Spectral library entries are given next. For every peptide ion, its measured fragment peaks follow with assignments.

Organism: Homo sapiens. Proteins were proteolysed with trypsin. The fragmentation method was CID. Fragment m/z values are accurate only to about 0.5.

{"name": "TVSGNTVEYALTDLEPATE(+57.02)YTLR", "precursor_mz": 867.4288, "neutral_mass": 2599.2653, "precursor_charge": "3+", "mz": [1596.01, 1594.96, 1593.96, 1577.03, 1575.91, 1352.75, 1351.85, 1205.69, 1205.00, 1201.38, 1200.44, 1192.78, 1191.83, 1158.32, 1157.40, 1137.71, 1136.75, 1135.75, 1118.69, 1117.74, 1107.77, 1022.61, 1016.37, 1009.68, 1008.68, 1007.69, 1004.72, 989.75, 971.84, 951.66, 950.68, 936.71, 935.74, 910.74, 855.95, 849.64, 840.69, 839.63, 826.79, 825.89, 806.71, 798.66, 797.81, 790.65, 789.67, 788.69, 738.56, 734.15, 733.21, 676.58, 667.67, 659.51, 643.51, 642.53, 641.52, 610.16, 572.29, 568.67, 553.51, 552.40, 504.49, 495.44, 459.36, 389.32], "intensity": [74, 145, 131, 58, 52, 89, 130, 54, 61, 120, 63, 78, 103, 92, 72, 107, 199, 75, 53, 55, 51, 62, 137, 141, 457, 1000, 48, 46, 48, 76, 64, 49, 110, 56, 79, 49, 45, 106, 47, 47, 53, 81, 348, 43, 105, 215, 85, 97, 287, 86, 63, 77, 53, 45, 45, 43, 60, 103, 66, 153, 412, 69, 70, 48], "label": ["", "b15+ iso1", "b15+", "", "b15-H2O+", "b13+ iso1", "b13+", "", "", "", "", "", "y21-H2O++", "", "", "y9+ iso1", "y9+", "b11+", "", "b11-H2O+", "", "b10+", "b19-H2O++", "", "y8+ iso1", "y8+", "b10-H2O+", "y8-H2O+", "y16++", "b9+", "", "", "", "y7+", "", "", "y6+ iso1", "y6+", "", "y14++", "", "", "b15++", "", "", "b15-H2O++ or b8+", "y5+", "", "b14++", "b13++", "b13-H2O++", "b7+", "", "", "b7-H2O+", "b12-H2O++", "", "b11++", "y4+ iso1", "y4+", "y8++", "", "b5+", "y3+"]}
Certainty: fairly high